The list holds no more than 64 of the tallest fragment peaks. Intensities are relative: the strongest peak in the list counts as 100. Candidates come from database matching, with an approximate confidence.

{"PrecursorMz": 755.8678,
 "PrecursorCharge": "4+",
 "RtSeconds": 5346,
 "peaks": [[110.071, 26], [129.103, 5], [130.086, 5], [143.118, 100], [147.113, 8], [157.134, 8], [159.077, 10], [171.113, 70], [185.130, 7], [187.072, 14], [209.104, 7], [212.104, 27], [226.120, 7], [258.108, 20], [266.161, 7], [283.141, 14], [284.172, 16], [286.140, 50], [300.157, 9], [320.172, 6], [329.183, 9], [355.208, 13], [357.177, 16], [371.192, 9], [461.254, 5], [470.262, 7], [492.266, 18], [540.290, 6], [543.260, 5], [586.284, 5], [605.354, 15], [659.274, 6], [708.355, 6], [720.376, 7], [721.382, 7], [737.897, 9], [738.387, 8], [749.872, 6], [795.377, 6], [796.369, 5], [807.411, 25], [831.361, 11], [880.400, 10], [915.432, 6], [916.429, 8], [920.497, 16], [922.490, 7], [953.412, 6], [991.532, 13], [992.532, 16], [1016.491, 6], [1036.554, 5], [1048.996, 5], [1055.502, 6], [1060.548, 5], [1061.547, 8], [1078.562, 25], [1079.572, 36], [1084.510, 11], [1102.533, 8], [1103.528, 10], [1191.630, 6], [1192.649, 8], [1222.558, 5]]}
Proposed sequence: VADALTNAVAHVDDMPNALSALSDLHAHK, carrying an aluminium ion in place of three protons (+23.958 Da) at an undetermined site
Chance of being right: 90%
Source protein: Hemoglobin subunit alpha (HBA1, P69905) | Position in protein: 63-91 | Species: Homo sapiens | Neutral mass: 3019.442 Da
Fragment matches:
110.07: immonium H
129.10: y1-18
130.09: y1-17
143.12: a2
147.11: y1
157.13: AL-28 internal
159.08: SA internal
171.11: b2
185.13: AL internal
187.07: AD internal
209.10: AH internal
212.10: PN internal
258.11: ADA internal
266.16: y2-18
283.14: PNA internal
284.17: y2
286.14: b3
300.16: DAL internal
329.18: a4
355.21: y3
357.18: b4
371.19: ADAL internal
470.26: b5
492.27: y4
605.35: y5
720.38: y6
807.41: y7
920.50: y8
991.53: y9
1060.55: y10-18
1061.55: y10-17
1078.56: y10

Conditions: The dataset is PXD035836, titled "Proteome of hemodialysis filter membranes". Origin (species): Homo sapiens. Conditions of this sample: material: hemodialysis membrane eluate; clinical group: end stage renal disease; treatment: hemodialysis; extract: chaotropic buffer elution; time: day 5; method: Orbitrap Exploris 480 with FAIMS. Protein cleavage by trypsin. Method used for fragmentation: HCD.